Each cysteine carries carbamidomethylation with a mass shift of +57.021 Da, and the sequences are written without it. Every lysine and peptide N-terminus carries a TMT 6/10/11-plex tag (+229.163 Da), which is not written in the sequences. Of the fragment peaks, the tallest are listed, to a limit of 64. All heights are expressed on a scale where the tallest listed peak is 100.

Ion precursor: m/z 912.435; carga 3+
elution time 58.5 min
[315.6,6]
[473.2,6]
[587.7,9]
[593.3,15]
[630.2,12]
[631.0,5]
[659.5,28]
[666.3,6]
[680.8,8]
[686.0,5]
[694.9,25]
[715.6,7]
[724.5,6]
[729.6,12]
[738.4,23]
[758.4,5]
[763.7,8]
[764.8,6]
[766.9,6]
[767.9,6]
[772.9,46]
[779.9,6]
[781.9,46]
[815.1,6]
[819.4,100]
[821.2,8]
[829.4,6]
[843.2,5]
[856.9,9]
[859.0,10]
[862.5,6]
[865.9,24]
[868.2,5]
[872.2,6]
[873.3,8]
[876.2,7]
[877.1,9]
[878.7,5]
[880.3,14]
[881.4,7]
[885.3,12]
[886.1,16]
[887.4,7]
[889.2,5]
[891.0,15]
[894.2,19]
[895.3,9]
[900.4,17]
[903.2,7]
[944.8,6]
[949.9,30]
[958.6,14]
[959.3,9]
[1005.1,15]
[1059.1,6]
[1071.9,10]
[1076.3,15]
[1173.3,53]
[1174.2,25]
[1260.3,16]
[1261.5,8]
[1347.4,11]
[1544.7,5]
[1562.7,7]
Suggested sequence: ERDWENGSNASSPASVPEYTGPR, secure, 99%
Elemental formula: C113[13C]4H176N33[15N]O42 | Matched intensity: 68% | Cleavages seen: 11 of 22 | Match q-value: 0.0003 | Protein: Calmodulin-regulated spectrin-associated protein 3 (CAMSAP3, Q9P1Y5) | Location: 1089-1111 | Species: Homo sapiens
Ion assignments: 593.3 [y5], 819.4 [y7], 1005.1 [y9], 1076.3 [y10], 1173.3 [y11], 587.7 [y11++], 1260.3 [y12], 1347.4 [y13], 766.9 [y15++], 630.2 [b3], 315.6 [b3++], 473.2 [b5++], 659.5 [b9++], 694.9 [b10++], 738.4 [b11++], 1562.7 [b12], 781.9 [b12++], 865.9 [b14++], 958.6 [b16++], 1071.9 [b18++], 772.9 [b12-H2O++], 821.2 [b13-H2O++], 856.9 [b14-H2O++], 949.9 [b16-H2O++], 729.6 [b11-NH3++ or b11-H2O++], 900.4 [b15-H2O++ or y8-H2O], 631.0 [b3 isotope], 1174.2 [y11 isotope]

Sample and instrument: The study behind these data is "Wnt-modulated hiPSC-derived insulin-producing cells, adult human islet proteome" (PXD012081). Organism: Homo sapiens. The sample: run type: fraction series; material: hiPSC-derived pancreatic endocrine cells and adult pancreatic islets (mixed in TMT pool); extract: basic pH reversed-phase peptide fraction. The peptides result from digestion with trypsin. Fragmentation by CID; spectra measured on Orbitrap Fusion. MS2 resolution: low (0.5 m/z tolerance).